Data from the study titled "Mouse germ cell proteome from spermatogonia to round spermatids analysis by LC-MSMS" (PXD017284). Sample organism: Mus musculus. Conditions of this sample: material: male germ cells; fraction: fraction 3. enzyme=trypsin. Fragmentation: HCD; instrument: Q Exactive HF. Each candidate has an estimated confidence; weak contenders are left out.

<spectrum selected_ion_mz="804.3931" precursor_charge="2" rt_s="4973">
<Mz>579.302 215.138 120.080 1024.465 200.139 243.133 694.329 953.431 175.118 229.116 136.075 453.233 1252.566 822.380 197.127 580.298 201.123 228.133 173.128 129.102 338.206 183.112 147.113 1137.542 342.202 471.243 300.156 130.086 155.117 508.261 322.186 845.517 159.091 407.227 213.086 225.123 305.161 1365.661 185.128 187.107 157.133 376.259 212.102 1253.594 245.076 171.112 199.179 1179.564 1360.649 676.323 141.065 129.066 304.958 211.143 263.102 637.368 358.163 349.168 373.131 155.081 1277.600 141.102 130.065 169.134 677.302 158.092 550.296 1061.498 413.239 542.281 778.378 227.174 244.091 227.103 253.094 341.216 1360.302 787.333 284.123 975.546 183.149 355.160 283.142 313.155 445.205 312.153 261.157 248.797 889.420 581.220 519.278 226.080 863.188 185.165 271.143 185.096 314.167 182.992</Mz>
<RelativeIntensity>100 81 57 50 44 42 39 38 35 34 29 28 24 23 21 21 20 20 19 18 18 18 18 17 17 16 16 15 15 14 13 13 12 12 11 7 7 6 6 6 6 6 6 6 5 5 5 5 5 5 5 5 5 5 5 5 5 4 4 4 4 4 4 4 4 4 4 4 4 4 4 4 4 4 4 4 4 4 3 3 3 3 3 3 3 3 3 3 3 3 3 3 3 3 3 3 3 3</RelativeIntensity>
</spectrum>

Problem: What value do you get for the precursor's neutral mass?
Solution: In daltons, 1606.772, from (m/z − 1.00728) × 2.

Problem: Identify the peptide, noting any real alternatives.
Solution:
1. ELLDLAMQN(+0.98)AWFR | 99%

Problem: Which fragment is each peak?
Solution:
m/z 175.118: y(1)
m/z 322.186: y(2)
m/z 508.261: y(3)
m/z 579.302: y(4)
m/z 694.329: y(5)
m/z 822.380: y(6)
m/z 953.431: y(7)
m/z 1024.465: y(8)
m/z 1137.542: y(9)
m/z 1252.566: y(10)
m/z 1365.661: y(11)
m/z 243.133: b(2)
m/z 471.243: b(4)
m/z 158.092: y(1)-17
m/z 305.161: y(2)-17
m/z 677.302: y(5)-17
m/z 225.123: b(2)-18
m/z 338.206: b(3)-18
m/z 453.233: b(4)-18
m/z 215.138: a(2)
m/z 157.133: internal LA-28
m/z 185.128: internal LA
m/z 199.179: internal LL-28
m/z 201.123: internal LD-28
m/z 227.174: internal LL
m/z 229.116: internal LD
m/z 244.091: internal QN(+0.98)
m/z 300.156: internal DLA
m/z 342.202: internal LLD
m/z 413.239: internal LDLA
m/z 120.080: imm F
m/z 159.091: imm W